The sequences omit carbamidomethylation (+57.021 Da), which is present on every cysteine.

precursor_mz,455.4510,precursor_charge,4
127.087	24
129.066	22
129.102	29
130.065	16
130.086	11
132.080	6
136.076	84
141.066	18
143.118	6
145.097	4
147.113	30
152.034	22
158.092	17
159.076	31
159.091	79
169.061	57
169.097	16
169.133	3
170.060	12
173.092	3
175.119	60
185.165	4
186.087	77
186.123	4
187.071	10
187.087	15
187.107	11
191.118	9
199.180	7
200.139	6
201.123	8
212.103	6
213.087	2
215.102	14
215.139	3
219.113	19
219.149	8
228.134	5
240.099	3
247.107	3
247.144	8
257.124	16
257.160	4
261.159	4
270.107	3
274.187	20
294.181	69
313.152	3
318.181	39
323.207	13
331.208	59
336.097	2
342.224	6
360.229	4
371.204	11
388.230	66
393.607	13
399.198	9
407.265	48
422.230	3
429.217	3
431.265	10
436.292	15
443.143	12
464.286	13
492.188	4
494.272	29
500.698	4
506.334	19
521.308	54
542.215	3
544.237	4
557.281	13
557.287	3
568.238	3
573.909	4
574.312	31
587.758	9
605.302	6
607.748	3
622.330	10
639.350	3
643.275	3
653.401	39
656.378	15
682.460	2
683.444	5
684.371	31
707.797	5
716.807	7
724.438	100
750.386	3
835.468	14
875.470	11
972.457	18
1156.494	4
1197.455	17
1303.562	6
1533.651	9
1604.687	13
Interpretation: VDATEESDLAQQYGVR and a calcium ion in place of two protons (+37.947 Da), position not fixed by the fragments
ID confidence: 90%
Protein's organism: Mus musculus
Measured neutral mass: 1817.775 Da
Peak identities: 136.076 Imm-Y, 158.092 y1-NH3, 175.119 y1, 187.107 a2, 215.102 b2, 257.160 y2-NH3, 274.187 y2, 331.208 y3, 494.272 y4, 587.758 y10++, 605.302 y5-NH3, 622.330 y5, 643.275 y11-H2O++, 707.797 y12-H2O++, 716.807 y12++, 750.386 y6, 1156.494 y10-H2O, 1197.455 b11, 1303.562 y11, 1533.651 y13, 1604.687 y14

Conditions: Origin (species): Mus musculus. Experimental condition: strain: NOD; material: pancreatic islets. enzyme=trypsin. The instrument was timsTOF. Charge deconvolution was applied to those fragments whose charge was readable.